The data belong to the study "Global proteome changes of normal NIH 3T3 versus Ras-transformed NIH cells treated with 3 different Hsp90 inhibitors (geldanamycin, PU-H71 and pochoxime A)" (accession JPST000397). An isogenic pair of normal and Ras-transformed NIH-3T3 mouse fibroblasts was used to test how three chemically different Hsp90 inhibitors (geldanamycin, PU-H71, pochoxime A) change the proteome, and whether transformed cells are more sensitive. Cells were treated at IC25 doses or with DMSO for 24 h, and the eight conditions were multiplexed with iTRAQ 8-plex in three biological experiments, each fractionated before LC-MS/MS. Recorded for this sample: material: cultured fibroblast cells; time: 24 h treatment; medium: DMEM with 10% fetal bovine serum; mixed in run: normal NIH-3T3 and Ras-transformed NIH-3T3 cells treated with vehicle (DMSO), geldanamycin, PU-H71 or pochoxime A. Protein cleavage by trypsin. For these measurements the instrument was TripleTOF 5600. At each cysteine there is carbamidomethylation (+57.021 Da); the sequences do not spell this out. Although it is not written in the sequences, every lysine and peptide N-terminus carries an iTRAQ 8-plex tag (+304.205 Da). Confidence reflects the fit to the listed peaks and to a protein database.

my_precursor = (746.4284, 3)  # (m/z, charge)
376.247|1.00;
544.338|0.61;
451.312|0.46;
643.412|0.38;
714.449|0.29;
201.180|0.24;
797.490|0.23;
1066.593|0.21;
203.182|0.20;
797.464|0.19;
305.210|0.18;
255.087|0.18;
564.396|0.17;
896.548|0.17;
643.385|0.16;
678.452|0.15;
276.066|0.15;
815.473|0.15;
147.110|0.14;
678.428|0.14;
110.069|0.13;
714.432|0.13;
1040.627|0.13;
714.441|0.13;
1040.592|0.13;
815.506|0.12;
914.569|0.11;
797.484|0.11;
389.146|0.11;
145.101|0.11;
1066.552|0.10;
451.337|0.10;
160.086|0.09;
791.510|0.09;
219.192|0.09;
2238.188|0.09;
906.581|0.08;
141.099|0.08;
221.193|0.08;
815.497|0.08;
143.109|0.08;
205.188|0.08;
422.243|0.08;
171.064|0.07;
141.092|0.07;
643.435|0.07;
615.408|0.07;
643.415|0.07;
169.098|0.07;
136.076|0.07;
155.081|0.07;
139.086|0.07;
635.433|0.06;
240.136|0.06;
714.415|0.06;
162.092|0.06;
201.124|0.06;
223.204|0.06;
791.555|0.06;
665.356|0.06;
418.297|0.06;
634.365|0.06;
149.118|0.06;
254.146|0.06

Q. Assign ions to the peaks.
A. y1 (451.312); y2 (564.396); y3 (678.452); y6 (1066.593); b1 (376.247); b3 (544.338); b4 (643.412); b5 (714.441); b6 (815.497); b7 (914.569); b6-H2O (797.484); b7-H2O (896.548); b9-H2O (1040.592); internal PA (169.098); internal TV (201.124); internal CD (276.066); internal ICD (389.146)

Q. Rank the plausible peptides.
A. APAVATVGSICDLNLK
Posterior probability: 99%

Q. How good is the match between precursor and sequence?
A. m/z calculated: 746.4310. Resulting error: -3.4 ppm.

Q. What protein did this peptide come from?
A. Filamin-B (Flnb, Q80X90), residues 2105 to 2120.

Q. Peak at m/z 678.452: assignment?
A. Peak m/z 678.452 -> y3: the last 3 residues (NLK), charge 1+.